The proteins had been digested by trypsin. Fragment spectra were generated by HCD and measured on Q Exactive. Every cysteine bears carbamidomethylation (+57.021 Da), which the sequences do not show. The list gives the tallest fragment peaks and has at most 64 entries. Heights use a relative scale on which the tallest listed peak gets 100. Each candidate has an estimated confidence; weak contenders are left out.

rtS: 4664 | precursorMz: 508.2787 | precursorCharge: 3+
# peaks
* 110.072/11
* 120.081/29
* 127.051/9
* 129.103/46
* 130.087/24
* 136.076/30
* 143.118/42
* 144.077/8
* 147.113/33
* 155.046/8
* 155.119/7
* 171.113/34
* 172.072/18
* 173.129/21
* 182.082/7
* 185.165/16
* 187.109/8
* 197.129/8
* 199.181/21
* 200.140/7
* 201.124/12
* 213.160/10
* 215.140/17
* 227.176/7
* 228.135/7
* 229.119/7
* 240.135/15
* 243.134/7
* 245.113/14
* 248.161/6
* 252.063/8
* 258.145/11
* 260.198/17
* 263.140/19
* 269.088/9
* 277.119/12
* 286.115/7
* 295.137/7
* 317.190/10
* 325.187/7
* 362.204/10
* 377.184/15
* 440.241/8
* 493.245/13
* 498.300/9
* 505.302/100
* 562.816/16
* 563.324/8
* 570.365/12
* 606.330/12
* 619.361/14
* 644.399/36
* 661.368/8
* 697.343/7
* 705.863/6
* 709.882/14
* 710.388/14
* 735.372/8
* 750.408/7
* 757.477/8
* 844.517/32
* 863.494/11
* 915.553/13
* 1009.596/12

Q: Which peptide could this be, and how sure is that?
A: NGNLDPWRPGGVLK
Confidence: secure, 99%

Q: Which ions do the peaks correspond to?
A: [(147.113, "y1"), (260.198, "y2"), (570.365, "y6"), (1009.596, "y9"), (505.302, "y9^2"), (562.816, "y10^2"), (619.361, "y11^2"), (172.072, "b2"), (286.115, "b3"), (129.103, "y1-H2O"), (130.087, "y1-NH3"), (155.046, "b2-NH3"), (269.088, "b3-NH3"), (144.077, "a2"), (440.241, "int. PWR")]

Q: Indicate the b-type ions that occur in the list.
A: b2 and b3.

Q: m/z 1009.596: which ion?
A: m/z 1009.596 corresponds to y9, i.e. the last 9 residues (PWRPGGVLK), charge 1+.

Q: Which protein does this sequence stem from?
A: Dipeptidyl peptidase 2 (NEMVEDRAFT_v1g84126, A7RK54), residues 386 to 399.

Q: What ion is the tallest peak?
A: The ion at m/z 505.302 is y9^2, corresponding to the last 9 residues (PWRPGGVLK), charge 2+.